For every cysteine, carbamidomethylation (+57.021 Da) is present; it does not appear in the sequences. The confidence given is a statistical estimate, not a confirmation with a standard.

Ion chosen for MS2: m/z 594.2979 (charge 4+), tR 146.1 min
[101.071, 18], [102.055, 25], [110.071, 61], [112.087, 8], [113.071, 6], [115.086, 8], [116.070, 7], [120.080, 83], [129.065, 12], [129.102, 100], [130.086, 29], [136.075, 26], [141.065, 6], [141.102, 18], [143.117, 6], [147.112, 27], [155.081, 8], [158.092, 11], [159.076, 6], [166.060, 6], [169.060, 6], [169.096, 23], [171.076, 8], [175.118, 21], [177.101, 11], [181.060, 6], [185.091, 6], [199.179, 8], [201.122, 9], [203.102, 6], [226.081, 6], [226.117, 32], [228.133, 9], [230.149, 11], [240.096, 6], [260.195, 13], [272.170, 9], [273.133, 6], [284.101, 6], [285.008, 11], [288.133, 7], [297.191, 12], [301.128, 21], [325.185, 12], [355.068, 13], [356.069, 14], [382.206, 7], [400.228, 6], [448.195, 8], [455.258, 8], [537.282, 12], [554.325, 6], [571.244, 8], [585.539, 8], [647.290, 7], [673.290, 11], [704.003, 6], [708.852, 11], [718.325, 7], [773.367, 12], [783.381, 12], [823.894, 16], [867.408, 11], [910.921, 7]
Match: TKPAGVSSTENEDREDVEGIIK 90%
Mods: none
Monoisotopic mass: 2373.1660 Da
Precursor mass error: -1.5 ppm
Share of listed intensity explained: 32%
Bond coverage: 9 of 21
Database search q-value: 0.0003
Organism: Brugia malayi
Peak identities: 102.055 immonium E | 112.087 immonium R-NH3 | 129.102 y1-H2O+ | 130.086 y1-NH3+ | 147.112 y1+ | 228.133 b5++ | 230.149 b2+ | 260.195 y2+ | 455.258 b5+ | 554.325 b6+ | 708.852 y12++ | 773.367 y13++ | 823.894 y14++ | 867.408 y15++ | 910.921 y16++
Likely co-fragmented peptide: YHFQAAQNAGFDTGSEDHQPR, 4+, precursor 594.77. Ions: 175.118 y1+ | 272.170 y2+ | 301.128 b2+ | 400.228 y3+ | 448.195 b3+ | 537.282 y4+ | 647.290 b5+ | 718.325 b6+

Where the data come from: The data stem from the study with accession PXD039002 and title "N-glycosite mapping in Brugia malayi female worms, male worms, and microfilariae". The sample under study is from Brugia malayi. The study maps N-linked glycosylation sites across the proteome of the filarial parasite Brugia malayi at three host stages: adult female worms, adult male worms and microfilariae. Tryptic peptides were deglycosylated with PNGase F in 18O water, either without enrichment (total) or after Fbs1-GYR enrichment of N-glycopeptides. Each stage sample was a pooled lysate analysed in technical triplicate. Recorded for this sample: material: whole worms; time: adult male; treatment: PNGase F deglycosylation in 18O water; extract: total tryptic peptides (no enrichment). Proteolysis: trypsin. Acquisition instrument: Q Exactive.